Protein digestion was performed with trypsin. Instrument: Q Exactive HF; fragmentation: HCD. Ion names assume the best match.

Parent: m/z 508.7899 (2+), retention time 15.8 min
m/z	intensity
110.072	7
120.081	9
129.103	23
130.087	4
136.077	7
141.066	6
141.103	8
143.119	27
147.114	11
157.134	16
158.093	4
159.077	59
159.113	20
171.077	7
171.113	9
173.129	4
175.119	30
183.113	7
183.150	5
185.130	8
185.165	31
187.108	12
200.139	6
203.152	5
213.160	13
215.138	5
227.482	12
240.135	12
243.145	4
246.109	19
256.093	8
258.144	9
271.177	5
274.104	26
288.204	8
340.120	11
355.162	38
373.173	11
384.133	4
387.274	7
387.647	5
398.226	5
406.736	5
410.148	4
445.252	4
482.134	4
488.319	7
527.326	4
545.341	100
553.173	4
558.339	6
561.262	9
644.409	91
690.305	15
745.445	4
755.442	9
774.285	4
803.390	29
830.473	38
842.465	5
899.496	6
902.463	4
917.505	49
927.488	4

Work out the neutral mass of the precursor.
The value is 1015.565 Da, the product of (m/z − 1.00728) and 2.

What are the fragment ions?
141.066 -> internal GT-H2O; 158.093 -> y1-NH3; 159.077 -> internal GT; 159.113 -> a2; 175.119 -> y1; 185.165 -> internal VI-CO; 187.108 -> b2; 213.160 -> internal VI; 240.135 -> internal VGT-H2O; 246.109 -> internal SE[Carbamidomethyl]-CO; 256.093 -> internal SE[Carbamidomethyl]-H2O; 258.144 -> internal VGT; 271.177 -> y2-NH3; 274.104 -> internal SE[Carbamidomethyl]; 288.204 -> y2; 355.162 -> b3-H2O; 373.173 -> b3; 387.274 -> y3; 406.736 -> y7-H2O++; 488.319 -> y4; 527.326 -> y5-H2O; 545.341 -> y5; 644.409 -> y6; 830.473 -> y7; 842.465 -> b8; 899.496 -> y8-H2O; 917.505 -> y8

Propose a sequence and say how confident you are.
VSE[Carbamidomethyl]VGTVIR
Probability: 90%

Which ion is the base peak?
m/z 545.341 is identified as y5, representing the last 5 residues (GTVIR), charge 1+.

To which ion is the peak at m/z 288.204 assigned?
m/z: 288.204 | Ion: y2 | Description: the last 2 residues (IR), charge 1+

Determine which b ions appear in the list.
b2, b3 and b8.